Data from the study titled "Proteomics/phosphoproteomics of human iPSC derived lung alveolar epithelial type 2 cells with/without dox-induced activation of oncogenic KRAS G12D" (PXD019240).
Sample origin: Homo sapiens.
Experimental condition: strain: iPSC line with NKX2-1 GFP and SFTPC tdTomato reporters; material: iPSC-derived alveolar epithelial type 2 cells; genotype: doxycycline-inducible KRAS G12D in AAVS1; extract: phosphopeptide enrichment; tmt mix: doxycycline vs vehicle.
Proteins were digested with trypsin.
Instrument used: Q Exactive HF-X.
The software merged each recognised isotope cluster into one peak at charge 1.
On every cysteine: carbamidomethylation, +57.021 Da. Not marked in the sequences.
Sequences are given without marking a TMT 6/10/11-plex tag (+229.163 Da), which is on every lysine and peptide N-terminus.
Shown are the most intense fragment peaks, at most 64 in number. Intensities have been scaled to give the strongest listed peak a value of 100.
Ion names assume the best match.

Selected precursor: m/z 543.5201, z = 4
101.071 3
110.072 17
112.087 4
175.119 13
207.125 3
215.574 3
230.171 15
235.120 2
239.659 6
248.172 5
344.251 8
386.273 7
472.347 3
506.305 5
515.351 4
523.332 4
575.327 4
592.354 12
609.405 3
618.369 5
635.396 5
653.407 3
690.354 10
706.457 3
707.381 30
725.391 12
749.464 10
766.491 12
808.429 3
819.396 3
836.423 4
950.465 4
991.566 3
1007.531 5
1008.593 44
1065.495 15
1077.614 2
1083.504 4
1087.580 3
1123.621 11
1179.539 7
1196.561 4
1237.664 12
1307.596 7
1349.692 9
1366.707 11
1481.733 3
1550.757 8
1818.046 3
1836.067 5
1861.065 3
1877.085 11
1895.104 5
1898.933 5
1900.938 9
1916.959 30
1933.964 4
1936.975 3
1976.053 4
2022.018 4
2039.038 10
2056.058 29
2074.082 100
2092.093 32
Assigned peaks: y1 at 175.12 | y4 at 766.49 | y7 at 1008.59 | y8 at 1123.62 | y9 at 1237.66 | y10 at 1366.71 | y11 at 1481.73 | b1 at 386.27 | b2 at 523.33 | y2-NH3 at 515.35 | y4-NH3 at 749.46 | y7-NH3 at 991.57 | y10-NH3 at 1349.69 | y12-H3PO4 at 1550.76 | b2-NH3 at 506.31 | b3-H3PO4 at 592.35 | b4-H3PO4 at 707.38 | b5-H3PO4 at 836.42 | b6-H3PO4 at 950.47 | b7-H3PO4 at 1065.50 | b9-H3PO4 at 1179.54 | b10-H3PO4 at 1307.60 | internal-PH-CO at 207.13 | internal-PH at 235.12 | immonium Q at 101.07 | immonium H at 110.07 | immonium R-NH3 at 112.09 | intact tag at 230.17
Likeliest peptide: RHS[+79.9663]DENDGGQPHKR
Reliability: 99%
Modified residues: phosphorylation on S3 | Elemental formula: C80[13C]8H142N29[15N]2O31P | Theoretical neutral mass: 2170.0435 Da | Precursor mass error: +3.6 ppm | Intensity explained: 45% | Backbone bonds with an ion: 9 of 13 | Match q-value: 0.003 | From protein: Nuclear cap-binding protein subunit 1 (NCBP1, Q09161) | Location: 5-18 | Neutral mass: 2170.051 Da